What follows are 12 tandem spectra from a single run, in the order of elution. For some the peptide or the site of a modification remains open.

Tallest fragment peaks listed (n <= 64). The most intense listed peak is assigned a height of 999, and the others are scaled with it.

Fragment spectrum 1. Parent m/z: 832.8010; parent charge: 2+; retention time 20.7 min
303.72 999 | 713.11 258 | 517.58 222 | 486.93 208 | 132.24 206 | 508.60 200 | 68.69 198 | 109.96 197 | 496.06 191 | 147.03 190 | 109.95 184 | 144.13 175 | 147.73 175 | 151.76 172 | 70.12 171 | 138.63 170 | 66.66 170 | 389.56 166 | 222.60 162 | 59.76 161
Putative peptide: unassigned
Observed mass: 1663.587 Da

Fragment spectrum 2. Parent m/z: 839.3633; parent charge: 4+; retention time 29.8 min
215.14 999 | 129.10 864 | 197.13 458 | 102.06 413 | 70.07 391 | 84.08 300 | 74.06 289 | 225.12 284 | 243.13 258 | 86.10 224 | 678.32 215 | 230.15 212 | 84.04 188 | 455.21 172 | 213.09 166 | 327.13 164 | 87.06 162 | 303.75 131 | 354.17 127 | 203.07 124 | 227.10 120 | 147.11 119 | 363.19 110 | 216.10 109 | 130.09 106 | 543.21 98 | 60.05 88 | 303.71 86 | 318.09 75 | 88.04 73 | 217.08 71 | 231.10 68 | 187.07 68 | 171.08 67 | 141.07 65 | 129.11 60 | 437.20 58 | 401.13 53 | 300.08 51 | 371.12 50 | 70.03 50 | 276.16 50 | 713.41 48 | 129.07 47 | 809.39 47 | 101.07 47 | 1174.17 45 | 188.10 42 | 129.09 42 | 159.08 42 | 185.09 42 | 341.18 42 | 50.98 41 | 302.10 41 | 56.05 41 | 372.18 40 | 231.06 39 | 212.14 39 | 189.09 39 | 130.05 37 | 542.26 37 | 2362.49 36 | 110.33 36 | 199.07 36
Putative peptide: ELETKPEPDNTDSDDADSQGTSESKPSMSEK (60%)
Observed mass: 3353.424 Da
Peaks accounted for: 147.11 is y1+ +K, 74.06 is y1++, 276.16 is y2+ +E, 363.19 is y3+ +S, 678.32 is y6+ +PSM, 243.13 is b2+ +EL, 372.18 is b3+ +E, 129.10 is y1-H2O+, 130.09 is y1-NH3+, 225.12 is b2-H2O+, 354.17 is b3-H2O+, 455.21 is b4-H2O+, 102.06 is a1+, 215.14 is a2+, 141.07 is internal-GT-H2O, 159.08 is internal-GT, 171.08 is internal-TS-H2O, 185.09 is internal-PS, 187.07 is internal-DA, 188.10 is internal-NT-CO, 189.09 is internal-TS, 199.07 is internal-TD-H2O, 203.07 is internal-DS, 212.14 is internal-TK-H2O, 213.09 is internal-PD, 216.10 is internal-NT, 217.08 is internal-TD, 227.10 is internal-PE, 230.15 is internal-TK, 231.06 is internal-DD, 231.10 is internal-ET, 300.08 is internal-DSD-H2O, 318.09 is internal-DSD, 327.13 is internal-PDN, 543.21 is internal-PDNTD, 60.05 is imm(S), 70.07 is imm(P), 84.04 is imm(E-H2O), 84.08 is imm(K-NH3), 86.10 is imm(L/I), 87.06 is imm(N), 88.04 is imm(D), 101.07 is imm(Q)

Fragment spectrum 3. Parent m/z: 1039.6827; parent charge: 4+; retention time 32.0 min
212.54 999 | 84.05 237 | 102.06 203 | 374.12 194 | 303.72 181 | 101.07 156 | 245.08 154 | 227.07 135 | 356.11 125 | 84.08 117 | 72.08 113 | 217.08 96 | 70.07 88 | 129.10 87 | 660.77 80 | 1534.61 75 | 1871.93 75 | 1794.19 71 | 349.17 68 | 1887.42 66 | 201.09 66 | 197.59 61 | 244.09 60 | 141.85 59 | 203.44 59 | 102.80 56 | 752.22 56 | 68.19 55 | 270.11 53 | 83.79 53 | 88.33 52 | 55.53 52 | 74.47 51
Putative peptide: unknown
Observed mass: 4154.702 Da

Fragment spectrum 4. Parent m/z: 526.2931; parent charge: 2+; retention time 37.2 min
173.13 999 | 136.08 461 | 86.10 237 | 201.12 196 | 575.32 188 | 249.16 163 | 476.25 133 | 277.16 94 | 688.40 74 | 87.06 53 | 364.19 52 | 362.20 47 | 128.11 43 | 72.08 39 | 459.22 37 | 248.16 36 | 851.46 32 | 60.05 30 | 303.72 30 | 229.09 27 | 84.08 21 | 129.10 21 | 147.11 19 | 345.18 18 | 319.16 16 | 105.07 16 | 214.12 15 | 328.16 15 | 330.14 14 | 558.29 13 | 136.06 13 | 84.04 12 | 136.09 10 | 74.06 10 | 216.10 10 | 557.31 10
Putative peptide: no peptide assigned
Observed mass: 1050.572 Da

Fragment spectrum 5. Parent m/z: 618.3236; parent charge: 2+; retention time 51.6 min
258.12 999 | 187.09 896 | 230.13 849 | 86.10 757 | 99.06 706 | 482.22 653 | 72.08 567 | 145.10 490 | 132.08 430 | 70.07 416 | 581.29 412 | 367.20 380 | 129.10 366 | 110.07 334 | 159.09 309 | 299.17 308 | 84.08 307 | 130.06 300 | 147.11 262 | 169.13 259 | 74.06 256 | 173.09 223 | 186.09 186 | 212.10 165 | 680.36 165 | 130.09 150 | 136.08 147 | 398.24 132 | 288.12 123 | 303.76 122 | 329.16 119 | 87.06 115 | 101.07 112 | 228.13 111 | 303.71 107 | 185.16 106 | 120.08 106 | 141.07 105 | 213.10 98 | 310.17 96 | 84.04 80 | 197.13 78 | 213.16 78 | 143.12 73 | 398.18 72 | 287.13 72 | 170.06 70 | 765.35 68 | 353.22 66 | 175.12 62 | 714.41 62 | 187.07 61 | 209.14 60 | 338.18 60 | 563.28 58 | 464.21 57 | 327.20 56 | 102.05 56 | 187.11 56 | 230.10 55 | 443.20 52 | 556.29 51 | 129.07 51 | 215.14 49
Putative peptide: none found
Observed mass: 1234.633 Da

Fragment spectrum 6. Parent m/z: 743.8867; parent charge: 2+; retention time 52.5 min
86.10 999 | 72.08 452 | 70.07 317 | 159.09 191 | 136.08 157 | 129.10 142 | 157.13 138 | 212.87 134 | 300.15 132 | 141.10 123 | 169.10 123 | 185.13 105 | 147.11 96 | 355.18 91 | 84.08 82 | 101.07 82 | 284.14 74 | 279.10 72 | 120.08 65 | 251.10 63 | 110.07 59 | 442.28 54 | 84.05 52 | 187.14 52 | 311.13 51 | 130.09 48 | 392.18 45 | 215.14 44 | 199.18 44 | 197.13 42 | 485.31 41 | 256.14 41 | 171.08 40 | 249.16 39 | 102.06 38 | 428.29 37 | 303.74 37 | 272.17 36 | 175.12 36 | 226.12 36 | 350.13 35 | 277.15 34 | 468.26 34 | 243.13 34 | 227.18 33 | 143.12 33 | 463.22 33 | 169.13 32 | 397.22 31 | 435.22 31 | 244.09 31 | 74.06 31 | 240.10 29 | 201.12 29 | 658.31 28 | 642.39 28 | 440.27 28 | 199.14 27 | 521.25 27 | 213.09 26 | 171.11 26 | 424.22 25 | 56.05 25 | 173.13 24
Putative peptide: APWLQDYQGPALK (50%)
Observed mass: 1485.759 Da
Peaks accounted for: 147.11 is y1+ +K, 428.29 is y4+ +PAL, 485.31 is y5+ +G, 169.10 is b2+ +AP, 355.18 is b3+ +W, 468.26 is b4+ +L, 129.10 is y1-H2O+, 130.09 is y1-NH3+, 141.10 is a2+, 440.27 is a4+, 157.13 is internal-AL-CO, 185.13 is internal-AL, 226.12 is internal-GPA, 244.09 is internal-QD, 251.10 is internal-DY-CO, 256.14 is internal-PW-CO, 279.10 is internal-DY, 284.14 is internal-PW, 397.22 is internal-PWL, 70.07 is imm(P), 84.05 is imm(Q-NH3), 84.08 is imm(K-NH3), 86.10 is imm(L/I), 101.07 is imm(Q), 136.08 is imm(Y), 159.09 is imm(W)

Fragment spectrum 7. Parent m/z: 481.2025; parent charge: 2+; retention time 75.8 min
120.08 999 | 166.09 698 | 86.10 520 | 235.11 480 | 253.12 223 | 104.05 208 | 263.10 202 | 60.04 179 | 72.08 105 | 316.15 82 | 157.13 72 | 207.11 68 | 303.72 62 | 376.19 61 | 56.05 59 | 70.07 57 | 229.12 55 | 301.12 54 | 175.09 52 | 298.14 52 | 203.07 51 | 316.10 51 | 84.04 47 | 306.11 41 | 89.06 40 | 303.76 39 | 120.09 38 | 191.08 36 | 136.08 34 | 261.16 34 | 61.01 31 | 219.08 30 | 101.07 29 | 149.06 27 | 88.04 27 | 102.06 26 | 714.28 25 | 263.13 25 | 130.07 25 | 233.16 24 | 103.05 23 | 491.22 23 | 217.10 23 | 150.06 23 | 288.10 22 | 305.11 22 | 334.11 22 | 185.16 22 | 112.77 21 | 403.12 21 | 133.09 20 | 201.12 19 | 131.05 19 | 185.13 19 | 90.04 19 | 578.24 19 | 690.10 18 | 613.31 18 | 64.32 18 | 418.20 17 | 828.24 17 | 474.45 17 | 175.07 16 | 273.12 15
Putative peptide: DFLDSMSF (80%)
Observed mass: 960.390 Da
Peaks accounted for: 166.09 is y1+ +F, 253.12 is y2+ +S, 263.10 is b2+ +DF, 376.19 is b3+ +L, 491.22 is b4+ +D, 88.04 is a1+, 235.11 is a2+, 175.07 is internal-DS-CO, 191.08 is internal-SM-CO, 201.12 is internal-LD-CO, 203.07 is internal-DS, 219.08 is internal-SM, 229.12 is internal-LD, 233.16 is internal-FL-CO, 261.16 is internal-FL, 288.10 is internal-SMS-H2O, 298.14 is internal-LDS-H2O, 306.11 is internal-SMS, 316.10 is internal-DSM-H2O, 316.15 is internal-LDS, 334.11 is internal-DSM, 60.04 is imm(S), 86.10 is imm(L/I), 104.05 is imm(M), 120.08 is imm(F)

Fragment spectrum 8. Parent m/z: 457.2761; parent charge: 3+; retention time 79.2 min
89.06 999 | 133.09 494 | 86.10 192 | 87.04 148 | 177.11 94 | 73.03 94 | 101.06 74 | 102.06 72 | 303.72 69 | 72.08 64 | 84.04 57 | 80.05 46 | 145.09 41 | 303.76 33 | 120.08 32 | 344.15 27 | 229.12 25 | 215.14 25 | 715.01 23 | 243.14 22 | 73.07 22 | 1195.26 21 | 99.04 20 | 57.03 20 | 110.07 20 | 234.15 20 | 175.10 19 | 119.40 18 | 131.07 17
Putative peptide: unidentified
Observed mass: 1368.806 Da

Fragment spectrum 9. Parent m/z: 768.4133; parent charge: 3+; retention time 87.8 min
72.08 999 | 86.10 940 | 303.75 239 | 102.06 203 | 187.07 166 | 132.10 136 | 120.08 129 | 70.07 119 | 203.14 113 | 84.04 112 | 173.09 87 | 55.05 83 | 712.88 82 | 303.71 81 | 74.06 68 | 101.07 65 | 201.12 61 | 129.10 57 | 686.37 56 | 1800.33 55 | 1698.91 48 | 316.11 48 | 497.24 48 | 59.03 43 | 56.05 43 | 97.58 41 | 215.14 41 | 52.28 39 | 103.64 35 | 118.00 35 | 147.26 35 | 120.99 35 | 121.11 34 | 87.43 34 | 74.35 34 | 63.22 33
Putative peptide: none found
Observed mass: 2302.218 Da

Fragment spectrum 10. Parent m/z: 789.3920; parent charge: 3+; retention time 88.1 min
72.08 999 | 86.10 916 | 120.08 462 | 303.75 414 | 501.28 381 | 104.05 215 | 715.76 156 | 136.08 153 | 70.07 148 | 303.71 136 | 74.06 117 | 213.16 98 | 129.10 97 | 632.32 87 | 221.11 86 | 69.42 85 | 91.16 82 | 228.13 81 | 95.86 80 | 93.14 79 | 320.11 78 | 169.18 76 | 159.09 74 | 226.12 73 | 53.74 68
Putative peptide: no confident match
Observed mass: 2365.154 Da

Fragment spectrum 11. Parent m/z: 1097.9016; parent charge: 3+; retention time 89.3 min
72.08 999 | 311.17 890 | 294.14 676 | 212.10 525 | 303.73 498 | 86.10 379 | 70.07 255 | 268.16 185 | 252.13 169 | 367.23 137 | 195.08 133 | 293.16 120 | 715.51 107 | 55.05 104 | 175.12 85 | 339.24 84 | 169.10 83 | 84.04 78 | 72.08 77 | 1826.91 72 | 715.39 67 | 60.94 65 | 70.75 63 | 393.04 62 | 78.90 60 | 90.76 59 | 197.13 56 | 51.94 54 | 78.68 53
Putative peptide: NPVPAVVFVENGLSQLVVEGESLADLTSHDR (60%)
Observed mass: 3290.683 Da
Peaks accounted for: 175.12 is y1+ +R, 212.10 is b2+ +NP, 311.17 is b3+ +V, 195.08 is b2-NH3+, 293.16 is b3-H2O+, 294.14 is b3-NH3+, 169.10 is internal-PA, 197.13 is internal-PV, 268.16 is internal-VPA, 367.23 is internal-VPAV, 70.07 is imm(P), 72.08 is imm(V), 84.04 is imm(E-H2O), 86.10 is imm(L/I)

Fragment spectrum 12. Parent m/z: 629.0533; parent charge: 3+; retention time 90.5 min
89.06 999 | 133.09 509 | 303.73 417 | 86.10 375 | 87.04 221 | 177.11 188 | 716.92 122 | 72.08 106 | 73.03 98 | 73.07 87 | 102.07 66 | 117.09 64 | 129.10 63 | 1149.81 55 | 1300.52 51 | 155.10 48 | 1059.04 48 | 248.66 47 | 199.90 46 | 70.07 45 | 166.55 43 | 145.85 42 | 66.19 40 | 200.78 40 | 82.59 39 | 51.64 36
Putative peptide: no peptide assigned
Observed mass: 1884.138 Da

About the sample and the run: In terms of species, the sample is from Fructobacillus tropaeoli. The study examines how the lactic acid bacterium Fructobacillus tropaeoli CRL 2034 makes selenoproteins. Cells were grown with 0 or 5 ppm selenium, and their cell-free extracts were separated by size-exclusion chromatography with selenium detection by ICP-MS. The main selenium peak was then digested and analysed by shotgun proteomics. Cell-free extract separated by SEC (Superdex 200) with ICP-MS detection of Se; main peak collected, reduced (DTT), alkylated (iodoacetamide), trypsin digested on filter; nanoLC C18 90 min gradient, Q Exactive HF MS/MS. Sample conditions: strain: CRL 2034; material: cell-free extract; medium: MRSf; time: 24 h growth; extract: size-exclusion chromatography selenium peak fraction, trypsin digest. Cleaved with trypsin. The measurements used Q Exactive HF as the mass spectrometer and HCD for fragmentation.